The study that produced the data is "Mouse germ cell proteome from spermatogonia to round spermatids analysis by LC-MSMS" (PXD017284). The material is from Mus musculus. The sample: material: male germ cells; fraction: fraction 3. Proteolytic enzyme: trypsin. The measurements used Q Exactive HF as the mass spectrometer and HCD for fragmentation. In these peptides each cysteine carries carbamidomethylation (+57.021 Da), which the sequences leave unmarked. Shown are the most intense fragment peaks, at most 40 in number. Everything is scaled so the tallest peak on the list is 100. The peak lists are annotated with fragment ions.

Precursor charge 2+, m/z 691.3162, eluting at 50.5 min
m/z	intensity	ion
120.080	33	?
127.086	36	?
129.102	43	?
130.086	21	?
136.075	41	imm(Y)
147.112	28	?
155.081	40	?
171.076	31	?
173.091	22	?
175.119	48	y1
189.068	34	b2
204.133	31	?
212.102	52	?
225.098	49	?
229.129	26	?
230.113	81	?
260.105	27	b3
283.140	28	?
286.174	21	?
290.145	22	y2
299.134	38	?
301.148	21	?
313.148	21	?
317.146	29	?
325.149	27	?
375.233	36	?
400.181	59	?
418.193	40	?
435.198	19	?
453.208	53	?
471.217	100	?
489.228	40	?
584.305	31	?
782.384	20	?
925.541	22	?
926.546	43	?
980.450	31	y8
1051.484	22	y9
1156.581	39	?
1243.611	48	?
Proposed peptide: GMAAAGNYAWVN(+0.98)R [0.95]
PTMs: deamidation on N12
Formula: C60H88N18O18S
Calculated monoisotopic mass: 1380.6245 Da
Intensity explained: 15%
Protein match: RNA-splicing ligase RtcB homolog (Rtcb, Q99LF4)
Protein's organism: Mus musculus
Precursor neutral mass: 1380.618 Da